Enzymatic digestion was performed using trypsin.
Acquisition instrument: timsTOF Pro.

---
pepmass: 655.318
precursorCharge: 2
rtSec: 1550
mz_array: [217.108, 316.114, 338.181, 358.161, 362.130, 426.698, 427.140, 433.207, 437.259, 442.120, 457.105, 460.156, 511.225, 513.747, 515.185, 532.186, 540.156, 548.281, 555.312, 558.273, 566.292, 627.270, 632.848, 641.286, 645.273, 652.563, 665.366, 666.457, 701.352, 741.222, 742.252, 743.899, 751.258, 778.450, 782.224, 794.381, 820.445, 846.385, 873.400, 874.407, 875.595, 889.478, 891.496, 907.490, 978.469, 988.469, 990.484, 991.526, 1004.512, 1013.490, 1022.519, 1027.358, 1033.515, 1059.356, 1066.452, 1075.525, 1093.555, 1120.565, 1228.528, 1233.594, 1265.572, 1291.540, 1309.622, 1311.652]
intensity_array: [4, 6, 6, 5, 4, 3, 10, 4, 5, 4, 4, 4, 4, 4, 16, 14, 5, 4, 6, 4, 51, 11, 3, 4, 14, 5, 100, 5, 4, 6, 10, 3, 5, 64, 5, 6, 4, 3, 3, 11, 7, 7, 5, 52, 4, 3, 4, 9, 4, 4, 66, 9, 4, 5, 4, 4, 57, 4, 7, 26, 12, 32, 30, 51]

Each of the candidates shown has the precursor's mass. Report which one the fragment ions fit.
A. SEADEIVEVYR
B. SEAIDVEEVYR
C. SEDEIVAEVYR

A, that is, SEADEIVEVYR.

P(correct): 99%
Peak identities: 338.181 -> y2, 437.259 -> y3, 566.292 -> y4, 665.366 -> y5, 778.450 -> y6, 907.490 -> y7, 1022.519 -> y8, 1093.555 -> y9, 532.186 -> b5, 645.273 -> b6, 873.400 -> b8, 548.281 -> y4-H2O, 889.478 -> y7-H2O, 1004.512 -> y8-H2O, 1075.525 -> y9-H2O, 627.270 -> b6-H2O, 1309.622 -> precursor, 316.114 -> int. EAD, 358.161 -> int. DEI